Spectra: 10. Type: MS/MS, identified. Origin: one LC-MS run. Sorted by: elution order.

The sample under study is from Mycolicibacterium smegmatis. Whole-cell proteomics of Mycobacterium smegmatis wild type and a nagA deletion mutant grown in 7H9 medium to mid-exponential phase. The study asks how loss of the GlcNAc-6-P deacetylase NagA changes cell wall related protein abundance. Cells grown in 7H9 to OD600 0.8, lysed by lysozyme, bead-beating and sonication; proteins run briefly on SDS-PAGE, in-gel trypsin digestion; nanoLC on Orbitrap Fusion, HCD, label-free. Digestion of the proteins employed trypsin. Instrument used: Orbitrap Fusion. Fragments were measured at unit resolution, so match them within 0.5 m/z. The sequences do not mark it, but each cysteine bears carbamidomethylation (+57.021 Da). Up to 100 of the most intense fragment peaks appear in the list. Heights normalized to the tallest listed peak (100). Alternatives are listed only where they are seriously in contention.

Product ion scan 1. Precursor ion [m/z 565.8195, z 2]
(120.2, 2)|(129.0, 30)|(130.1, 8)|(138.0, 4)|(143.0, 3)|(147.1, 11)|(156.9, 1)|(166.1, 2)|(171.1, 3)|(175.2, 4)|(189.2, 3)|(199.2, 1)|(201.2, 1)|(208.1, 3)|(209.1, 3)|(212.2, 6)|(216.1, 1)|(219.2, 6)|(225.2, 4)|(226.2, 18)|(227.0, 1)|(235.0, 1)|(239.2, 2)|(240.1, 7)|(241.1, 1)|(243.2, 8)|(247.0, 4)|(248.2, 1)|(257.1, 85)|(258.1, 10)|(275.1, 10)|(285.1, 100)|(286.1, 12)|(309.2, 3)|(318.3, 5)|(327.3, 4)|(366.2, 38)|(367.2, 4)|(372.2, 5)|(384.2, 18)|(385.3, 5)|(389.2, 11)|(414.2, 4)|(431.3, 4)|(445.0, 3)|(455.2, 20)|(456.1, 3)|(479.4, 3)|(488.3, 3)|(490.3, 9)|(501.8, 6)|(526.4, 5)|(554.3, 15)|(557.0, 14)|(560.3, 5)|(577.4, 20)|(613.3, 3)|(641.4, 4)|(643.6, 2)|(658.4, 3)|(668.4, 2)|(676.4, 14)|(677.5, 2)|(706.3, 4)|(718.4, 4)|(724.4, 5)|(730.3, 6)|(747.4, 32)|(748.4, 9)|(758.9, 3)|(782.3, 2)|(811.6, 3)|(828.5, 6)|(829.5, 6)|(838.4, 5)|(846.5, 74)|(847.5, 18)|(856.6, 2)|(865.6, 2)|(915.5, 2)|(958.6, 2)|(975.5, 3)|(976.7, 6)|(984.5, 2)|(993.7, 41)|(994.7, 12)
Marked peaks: 147.1 [y1], 275.1 [y2], 389.2 [y3], 490.3 [y4], 577.4 [y5], 676.4 [y6], 747.4 [y7], 846.5 [y8], 993.7 [y9], 285.1 [b2], 384.2 [b3], 455.2 [b4], 554.3 [b5], 641.4 [b6], 856.6 [b8], 984.5 [b9], 129.0 [y1-18], 372.2 [y3-17], 560.3 [y5-17], 658.4 [y6-18], 975.5 [y9-18], 366.2 [b3-18], 724.4 [b7-18], 838.4 [b8-18], 257.1 [a2], 613.3 [a6], 557.0 [prec-18^2], 385.3 [b3 M+1], 456.1 [b4 M+1], 677.5 [y6 M+1], 748.4 [y7 M+1], 847.5 [y8 M+1], 994.7 [y9 M+1]
Sequence: HFVAVSTNKK, confident, 99%

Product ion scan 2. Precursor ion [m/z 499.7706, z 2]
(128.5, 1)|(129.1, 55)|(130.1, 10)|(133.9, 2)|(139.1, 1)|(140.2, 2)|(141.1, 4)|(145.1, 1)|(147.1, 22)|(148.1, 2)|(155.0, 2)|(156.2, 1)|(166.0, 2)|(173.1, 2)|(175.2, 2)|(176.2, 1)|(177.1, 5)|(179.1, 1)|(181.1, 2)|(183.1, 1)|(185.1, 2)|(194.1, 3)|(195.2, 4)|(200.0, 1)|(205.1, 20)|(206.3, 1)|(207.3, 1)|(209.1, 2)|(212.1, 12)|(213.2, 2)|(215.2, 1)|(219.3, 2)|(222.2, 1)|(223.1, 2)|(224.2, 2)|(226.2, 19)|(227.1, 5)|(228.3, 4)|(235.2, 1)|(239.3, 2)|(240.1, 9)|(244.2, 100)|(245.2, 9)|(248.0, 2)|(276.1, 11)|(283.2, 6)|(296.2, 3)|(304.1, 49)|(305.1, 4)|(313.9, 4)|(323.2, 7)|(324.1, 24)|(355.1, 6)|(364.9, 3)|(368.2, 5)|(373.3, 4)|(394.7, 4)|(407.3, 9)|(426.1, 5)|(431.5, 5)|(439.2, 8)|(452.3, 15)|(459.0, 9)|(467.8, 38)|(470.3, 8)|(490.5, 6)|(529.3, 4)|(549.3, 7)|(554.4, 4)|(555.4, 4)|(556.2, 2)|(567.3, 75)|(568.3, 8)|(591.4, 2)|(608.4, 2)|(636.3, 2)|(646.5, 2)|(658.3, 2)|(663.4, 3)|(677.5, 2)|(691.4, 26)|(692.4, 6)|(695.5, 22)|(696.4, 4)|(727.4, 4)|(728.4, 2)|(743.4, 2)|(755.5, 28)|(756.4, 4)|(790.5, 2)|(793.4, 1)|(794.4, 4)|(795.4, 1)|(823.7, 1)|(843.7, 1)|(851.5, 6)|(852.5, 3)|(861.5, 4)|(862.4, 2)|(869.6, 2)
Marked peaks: 147.1 [y1], 244.2 [y2], 373.3 [y3], 470.3 [y4], 567.3 [y5], 695.5 [y6], 794.4 [y7], 851.5 [y8], 205.1 [b2], 304.1 [b3], 529.3 [b5], 755.5 [b7], 852.5 [b8], 129.1 [y1-18], 226.2 [y2-18], 452.3 [y4-18], 549.3 [y5-18], 177.1 [a2], 276.1 [a3], 727.4 [a7], 568.3 [y5 M+1], 696.4 [y6 M+1], 756.4 [b7 M+1], 795.4 [y7 M+1]
Sequence: M[+15.9949]GVKPPEPK, confident, 99%

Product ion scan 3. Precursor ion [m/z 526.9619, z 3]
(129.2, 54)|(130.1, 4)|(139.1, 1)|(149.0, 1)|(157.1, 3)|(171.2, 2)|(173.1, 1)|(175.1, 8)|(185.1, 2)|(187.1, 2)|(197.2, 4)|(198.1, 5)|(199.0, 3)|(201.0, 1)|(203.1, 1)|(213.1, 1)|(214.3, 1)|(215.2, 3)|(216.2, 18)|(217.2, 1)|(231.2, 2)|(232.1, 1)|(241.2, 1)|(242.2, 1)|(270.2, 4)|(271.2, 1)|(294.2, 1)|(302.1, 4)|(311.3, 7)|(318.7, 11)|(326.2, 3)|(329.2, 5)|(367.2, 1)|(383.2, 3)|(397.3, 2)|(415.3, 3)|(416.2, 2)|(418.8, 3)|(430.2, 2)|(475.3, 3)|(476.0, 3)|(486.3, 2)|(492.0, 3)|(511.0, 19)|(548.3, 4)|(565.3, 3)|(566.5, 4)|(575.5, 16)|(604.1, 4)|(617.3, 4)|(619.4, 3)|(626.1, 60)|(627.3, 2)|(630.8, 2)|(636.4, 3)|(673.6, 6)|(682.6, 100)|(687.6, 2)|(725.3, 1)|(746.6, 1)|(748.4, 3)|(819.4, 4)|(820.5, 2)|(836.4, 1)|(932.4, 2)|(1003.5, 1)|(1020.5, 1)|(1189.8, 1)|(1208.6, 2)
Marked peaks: 175.1 [y1], 565.3 [y4], 636.4 [y5], 318.7 [y5^2], 383.2 [y6^2], 836.4 [y7], 418.8 [y7^2], 475.3 [y8^2], 511.0 [y9^2], 575.5 [y10^2], 626.1 [y11^2], 682.6 [y12^2], 216.2 [b2], 329.2 [b3], 548.3 [y4-17], 619.4 [y5-17], 748.4 [y6-17], 819.4 [y7-17], 198.1 [b2-18], 820.5 [y7-17 M+1]
Sequence: SKLTEALAEAPHRR, confident, 99%

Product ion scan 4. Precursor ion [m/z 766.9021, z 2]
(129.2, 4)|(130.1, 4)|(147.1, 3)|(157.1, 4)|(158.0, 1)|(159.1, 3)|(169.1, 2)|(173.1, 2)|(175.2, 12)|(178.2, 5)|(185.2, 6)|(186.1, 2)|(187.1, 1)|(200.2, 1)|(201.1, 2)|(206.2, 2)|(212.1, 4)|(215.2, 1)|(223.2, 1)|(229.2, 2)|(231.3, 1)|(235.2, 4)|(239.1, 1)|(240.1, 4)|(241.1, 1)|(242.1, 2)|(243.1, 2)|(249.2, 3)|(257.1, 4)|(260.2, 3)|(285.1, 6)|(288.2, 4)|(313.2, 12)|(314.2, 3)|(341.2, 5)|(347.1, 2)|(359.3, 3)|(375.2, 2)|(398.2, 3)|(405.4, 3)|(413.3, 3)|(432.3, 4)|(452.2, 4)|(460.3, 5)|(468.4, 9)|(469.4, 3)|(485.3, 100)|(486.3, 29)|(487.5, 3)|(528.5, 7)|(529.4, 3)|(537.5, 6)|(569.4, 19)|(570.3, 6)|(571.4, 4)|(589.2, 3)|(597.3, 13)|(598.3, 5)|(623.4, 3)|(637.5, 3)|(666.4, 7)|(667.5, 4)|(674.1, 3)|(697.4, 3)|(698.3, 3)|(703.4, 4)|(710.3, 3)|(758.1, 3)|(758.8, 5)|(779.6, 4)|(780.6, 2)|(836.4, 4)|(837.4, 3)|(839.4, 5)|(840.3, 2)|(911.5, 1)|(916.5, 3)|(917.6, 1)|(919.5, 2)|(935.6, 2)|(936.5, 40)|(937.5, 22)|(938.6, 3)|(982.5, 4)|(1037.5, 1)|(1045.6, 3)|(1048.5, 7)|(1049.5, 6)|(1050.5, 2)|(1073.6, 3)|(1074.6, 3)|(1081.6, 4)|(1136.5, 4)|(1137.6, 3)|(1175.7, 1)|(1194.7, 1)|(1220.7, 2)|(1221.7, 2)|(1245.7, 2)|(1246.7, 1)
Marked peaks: 175.2 [y1], 666.4 [y6], 779.6 [y7], 916.5 [y8], 1045.6 [y9], 157.1 [y1-18], 260.2 [a2], 460.3 [a4], 589.2 [a5], 667.5 [y6 M+1], 780.6 [y7 M+1], 917.6 [y8 M+1]
Sequence: WTAEEHLHAVALR, probable, 90%; LAQFHPAAPDPGGVR, unlikely, 5%

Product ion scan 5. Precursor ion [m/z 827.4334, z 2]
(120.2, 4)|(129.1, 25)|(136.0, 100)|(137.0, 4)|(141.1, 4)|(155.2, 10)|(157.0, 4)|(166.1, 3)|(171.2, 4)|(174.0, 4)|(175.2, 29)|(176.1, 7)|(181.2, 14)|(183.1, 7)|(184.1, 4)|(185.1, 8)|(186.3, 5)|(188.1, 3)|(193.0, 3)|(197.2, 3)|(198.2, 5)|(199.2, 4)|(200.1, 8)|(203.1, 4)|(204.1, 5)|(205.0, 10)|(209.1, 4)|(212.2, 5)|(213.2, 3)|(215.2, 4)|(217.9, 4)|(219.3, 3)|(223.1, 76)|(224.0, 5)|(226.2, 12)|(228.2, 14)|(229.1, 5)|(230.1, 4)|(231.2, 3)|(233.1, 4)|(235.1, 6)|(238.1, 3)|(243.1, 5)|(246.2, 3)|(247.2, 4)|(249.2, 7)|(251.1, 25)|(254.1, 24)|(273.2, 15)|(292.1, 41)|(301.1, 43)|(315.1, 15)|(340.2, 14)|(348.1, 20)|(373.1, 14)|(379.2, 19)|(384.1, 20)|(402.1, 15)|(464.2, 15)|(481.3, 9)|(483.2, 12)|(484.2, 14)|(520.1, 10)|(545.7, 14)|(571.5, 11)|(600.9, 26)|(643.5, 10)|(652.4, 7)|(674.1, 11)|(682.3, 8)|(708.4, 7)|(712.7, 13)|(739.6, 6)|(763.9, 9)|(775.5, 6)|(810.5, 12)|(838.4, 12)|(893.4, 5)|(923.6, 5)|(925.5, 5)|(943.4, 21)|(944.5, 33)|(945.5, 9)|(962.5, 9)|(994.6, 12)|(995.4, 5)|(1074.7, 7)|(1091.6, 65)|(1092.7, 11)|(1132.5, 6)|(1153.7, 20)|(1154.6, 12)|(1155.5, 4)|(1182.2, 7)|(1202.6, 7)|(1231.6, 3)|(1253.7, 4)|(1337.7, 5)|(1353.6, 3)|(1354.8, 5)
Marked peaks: 204.1 [y2], 775.5 [y8], 943.4 [y10], 1153.7 [y12], 1353.6 [y14], 301.1 [b2], 402.1 [b3], 994.6 [b9], 1337.7 [b13], 129.1 [y1-18], 925.5 [y10-18], 384.1 [b3-18], 483.2 [b4-18], 273.2 [a2], 136.0 [Imm-Y], 1154.6 [y12 M+1]
Sequence: HYTVPLPADQGTGLGK, confident, 99%

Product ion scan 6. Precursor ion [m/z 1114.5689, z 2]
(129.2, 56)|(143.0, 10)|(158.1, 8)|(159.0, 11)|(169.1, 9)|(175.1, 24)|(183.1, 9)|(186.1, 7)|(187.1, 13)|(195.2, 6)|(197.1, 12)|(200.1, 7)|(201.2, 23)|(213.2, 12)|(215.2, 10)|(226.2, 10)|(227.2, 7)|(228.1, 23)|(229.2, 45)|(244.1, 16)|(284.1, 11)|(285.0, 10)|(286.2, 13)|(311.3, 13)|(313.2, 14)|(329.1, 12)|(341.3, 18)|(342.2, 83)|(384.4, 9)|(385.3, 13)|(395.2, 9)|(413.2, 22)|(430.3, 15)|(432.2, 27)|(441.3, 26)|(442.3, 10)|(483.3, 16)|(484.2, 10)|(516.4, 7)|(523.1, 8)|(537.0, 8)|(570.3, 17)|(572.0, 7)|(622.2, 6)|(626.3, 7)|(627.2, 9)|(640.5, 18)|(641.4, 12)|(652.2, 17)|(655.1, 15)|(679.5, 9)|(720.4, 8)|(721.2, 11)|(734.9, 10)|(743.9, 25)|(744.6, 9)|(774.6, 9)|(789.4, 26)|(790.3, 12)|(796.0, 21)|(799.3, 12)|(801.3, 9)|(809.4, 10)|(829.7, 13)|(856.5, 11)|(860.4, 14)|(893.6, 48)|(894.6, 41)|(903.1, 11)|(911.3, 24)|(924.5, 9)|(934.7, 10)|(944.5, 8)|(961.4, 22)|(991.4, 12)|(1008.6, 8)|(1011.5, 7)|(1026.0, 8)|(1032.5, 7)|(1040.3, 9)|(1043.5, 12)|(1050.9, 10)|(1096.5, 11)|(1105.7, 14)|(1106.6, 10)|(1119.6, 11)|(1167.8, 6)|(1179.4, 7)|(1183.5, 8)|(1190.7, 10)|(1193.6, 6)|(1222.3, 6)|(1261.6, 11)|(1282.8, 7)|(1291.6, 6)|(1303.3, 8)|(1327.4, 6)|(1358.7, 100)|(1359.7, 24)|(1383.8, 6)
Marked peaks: 175.1 [y1], 789.4 [y8], 860.4 [y9], 961.4 [y10], 1032.5 [y11], 1119.6 [y12], 1190.7 [y13], 1261.6 [y14], 1358.7 [y15], 743.9 [y16^2], 229.2 [b2], 342.2 [b3], 441.3 [b4], 627.2 [b5], 158.1 [y1-17], 201.2 [a2], 413.2 [a4], 1105.7 [prec-18^2], 159.0 [Imm-W], 442.3 [b4 M+1], 790.3 [y8 M+1], 1359.7 [y15 M+1]
Sequence: DLLVWDKPAASATAPSGTGQSR, probable, 90%

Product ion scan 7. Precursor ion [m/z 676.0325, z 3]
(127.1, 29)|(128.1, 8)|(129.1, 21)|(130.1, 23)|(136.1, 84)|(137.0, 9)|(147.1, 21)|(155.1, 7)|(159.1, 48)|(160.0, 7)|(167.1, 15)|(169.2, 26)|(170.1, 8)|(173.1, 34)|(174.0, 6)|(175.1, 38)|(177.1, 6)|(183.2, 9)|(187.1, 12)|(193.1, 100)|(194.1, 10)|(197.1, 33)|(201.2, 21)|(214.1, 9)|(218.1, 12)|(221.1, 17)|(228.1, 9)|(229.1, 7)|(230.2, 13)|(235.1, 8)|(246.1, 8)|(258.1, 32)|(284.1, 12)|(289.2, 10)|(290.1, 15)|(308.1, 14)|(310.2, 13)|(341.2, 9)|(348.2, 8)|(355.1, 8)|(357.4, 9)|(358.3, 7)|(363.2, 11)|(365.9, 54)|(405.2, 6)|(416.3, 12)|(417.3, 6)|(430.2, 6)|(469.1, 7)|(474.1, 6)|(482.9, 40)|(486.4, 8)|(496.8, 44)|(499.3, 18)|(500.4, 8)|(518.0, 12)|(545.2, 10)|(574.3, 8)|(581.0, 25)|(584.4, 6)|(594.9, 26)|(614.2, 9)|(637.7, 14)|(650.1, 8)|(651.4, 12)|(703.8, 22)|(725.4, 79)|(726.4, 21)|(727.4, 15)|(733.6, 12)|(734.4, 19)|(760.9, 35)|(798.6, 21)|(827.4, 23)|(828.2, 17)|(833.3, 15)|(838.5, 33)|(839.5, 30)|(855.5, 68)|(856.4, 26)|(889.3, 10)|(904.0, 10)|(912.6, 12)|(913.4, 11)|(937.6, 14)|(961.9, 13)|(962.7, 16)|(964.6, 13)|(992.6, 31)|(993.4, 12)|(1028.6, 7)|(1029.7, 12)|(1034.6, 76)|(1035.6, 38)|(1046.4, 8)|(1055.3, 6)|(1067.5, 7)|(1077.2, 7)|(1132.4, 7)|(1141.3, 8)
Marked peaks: 175.1 [y1], 193.1 [y3^2], 499.3 [y4], 725.4 [y6], 838.5 [y7], 937.6 [y8], 1034.6 [y9], 518.0 [y9^2], 614.2 [b6], 855.5 [b9], 992.6 [b10], 496.8 [b10^2], 545.2 [b11^2], 594.9 [b12^2], 651.4 [b13^2], 500.4 [y4 M+1], 726.4 [y6 M+1], 856.4 [b9 M+1], 993.4 [b10 M+1], 1035.6 [y9 M+1]
Sequence: DRDGGLLAGHPVIPENPLR, confident, 99%

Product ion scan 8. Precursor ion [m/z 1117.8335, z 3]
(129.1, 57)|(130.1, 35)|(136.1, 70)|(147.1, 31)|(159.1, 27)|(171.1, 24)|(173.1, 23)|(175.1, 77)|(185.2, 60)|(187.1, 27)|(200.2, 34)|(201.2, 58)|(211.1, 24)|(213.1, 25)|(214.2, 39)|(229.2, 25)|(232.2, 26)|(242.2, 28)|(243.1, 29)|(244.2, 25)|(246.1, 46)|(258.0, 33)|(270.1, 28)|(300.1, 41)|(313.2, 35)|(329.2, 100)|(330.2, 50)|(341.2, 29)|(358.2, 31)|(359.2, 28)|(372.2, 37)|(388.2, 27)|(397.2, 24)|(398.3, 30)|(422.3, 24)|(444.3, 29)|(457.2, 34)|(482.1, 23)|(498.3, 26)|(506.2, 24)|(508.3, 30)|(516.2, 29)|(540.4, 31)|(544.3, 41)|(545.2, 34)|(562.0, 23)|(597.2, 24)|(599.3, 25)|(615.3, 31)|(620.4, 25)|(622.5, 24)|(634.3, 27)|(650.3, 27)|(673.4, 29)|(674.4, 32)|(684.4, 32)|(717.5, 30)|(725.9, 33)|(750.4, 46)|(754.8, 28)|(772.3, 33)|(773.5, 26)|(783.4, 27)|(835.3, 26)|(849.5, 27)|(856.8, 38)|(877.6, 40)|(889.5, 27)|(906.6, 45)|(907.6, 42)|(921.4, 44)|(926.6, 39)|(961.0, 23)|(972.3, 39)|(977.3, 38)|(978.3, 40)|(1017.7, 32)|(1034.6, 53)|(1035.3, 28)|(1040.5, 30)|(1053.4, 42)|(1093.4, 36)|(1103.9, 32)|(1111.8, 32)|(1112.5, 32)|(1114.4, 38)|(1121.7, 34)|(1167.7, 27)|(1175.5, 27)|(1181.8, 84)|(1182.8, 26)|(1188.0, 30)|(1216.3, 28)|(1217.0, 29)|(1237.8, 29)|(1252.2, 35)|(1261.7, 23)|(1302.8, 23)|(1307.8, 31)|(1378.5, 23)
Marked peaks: 175.1 [y1], 232.2 [y2], 329.2 [y3], 457.2 [y5], 229.2 [y5^2], 544.3 [y6], 673.4 [y7], 772.3 [y8], 187.1 [b2], 258.0 [b3], 1040.5 [b9], 620.4 [b11^2], 684.4 [b12^2], 214.2 [y2-18], 136.1 [Imm-Y], 159.1 [Imm-W]
Sequence: GEAECAHWVAQQLEEVGYETEYVESGAPGR, confident, 99%

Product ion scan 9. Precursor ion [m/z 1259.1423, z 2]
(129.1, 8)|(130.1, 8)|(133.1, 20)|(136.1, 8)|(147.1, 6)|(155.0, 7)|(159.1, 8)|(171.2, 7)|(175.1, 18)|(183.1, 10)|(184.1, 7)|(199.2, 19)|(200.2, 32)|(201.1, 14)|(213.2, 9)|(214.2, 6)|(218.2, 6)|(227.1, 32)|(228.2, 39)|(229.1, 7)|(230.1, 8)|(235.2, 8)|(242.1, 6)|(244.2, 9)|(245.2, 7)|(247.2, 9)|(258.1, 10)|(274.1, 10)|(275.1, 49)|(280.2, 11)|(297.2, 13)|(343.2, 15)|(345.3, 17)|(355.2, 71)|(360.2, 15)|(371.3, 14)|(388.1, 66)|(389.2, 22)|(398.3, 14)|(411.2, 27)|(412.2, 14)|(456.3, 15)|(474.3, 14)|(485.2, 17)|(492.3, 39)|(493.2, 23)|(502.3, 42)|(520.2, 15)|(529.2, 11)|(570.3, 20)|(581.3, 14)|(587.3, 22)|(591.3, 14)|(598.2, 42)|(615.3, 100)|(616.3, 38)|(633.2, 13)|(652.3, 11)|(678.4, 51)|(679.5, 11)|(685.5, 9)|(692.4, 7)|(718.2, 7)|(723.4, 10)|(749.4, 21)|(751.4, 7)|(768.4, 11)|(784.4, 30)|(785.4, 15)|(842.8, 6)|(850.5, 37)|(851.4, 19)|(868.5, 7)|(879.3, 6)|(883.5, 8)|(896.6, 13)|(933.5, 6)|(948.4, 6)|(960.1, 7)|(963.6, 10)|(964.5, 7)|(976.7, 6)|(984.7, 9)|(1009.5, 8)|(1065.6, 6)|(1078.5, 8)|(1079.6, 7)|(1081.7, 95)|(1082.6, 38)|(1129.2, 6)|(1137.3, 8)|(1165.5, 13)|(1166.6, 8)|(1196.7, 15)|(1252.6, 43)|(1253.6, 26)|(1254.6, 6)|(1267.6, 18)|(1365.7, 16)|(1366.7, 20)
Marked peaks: 175.1 [y1], 274.1 [y2], 345.3 [y3], 474.3 [y4], 784.4 [y6], 883.5 [y7], 984.7 [y8], 1081.7 [y9], 1196.7 [y10], 1267.6 [y11], 227.1 [b2], 355.2 [b3], 581.3 [b5], 1009.5 [b9], 456.3 [y4-18], 692.4 [b6-17], 199.2 [a2], 136.1 [Imm-Y], 159.1 [Imm-W], 785.4 [y6 M+1], 1082.6 [y9 M+1]
Sequence: LLQPEQWGGLQADPTVFYEAVR, confident, 99%

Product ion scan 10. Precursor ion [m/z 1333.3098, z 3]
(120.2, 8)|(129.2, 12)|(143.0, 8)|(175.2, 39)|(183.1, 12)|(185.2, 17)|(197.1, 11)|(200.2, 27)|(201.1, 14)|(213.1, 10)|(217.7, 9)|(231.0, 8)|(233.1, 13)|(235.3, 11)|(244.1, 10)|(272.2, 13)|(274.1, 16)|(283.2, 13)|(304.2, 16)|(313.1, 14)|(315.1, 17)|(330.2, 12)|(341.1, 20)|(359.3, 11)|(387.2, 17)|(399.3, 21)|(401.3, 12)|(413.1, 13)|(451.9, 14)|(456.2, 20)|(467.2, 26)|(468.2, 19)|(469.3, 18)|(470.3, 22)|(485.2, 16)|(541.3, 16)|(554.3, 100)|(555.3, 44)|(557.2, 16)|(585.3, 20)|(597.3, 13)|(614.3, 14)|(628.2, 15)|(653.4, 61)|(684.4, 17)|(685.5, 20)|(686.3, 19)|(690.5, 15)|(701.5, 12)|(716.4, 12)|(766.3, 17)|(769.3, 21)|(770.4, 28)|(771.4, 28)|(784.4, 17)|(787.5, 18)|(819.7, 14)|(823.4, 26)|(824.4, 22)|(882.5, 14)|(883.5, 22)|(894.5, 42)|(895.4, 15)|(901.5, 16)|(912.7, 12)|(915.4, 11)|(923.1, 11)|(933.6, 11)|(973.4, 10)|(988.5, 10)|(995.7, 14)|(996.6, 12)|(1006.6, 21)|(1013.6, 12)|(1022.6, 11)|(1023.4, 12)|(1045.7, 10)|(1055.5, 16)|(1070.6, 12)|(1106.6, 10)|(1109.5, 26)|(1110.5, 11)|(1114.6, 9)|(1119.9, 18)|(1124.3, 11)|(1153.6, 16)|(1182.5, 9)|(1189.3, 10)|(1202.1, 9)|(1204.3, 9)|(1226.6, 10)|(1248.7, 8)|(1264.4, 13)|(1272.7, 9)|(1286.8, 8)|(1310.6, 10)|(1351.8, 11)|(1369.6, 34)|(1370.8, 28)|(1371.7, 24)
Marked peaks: 175.2 [y1], 304.2 [y2], 467.2 [y3], 554.3 [y4], 653.4 [y5], 766.3 [y6], 823.4 [y7], 894.5 [y8], 1022.6 [y9], 1109.5 [y10], 1272.7 [y11], 1369.6 [y12], 685.5 [y12^2], 1013.6 [b10], 1114.6 [b11], 456.2 [b4-17], 769.3 [b8-18], 1153.6 [b12-18], 555.3 [y4 M+1], 895.4 [y8 M+1], 1110.5 [y10 M+1], 1370.8 [y12 M+1]
Sequence: QESQTGGVLITGDISVEDAQALTEADPYSQAGLVSYER, probable, 90%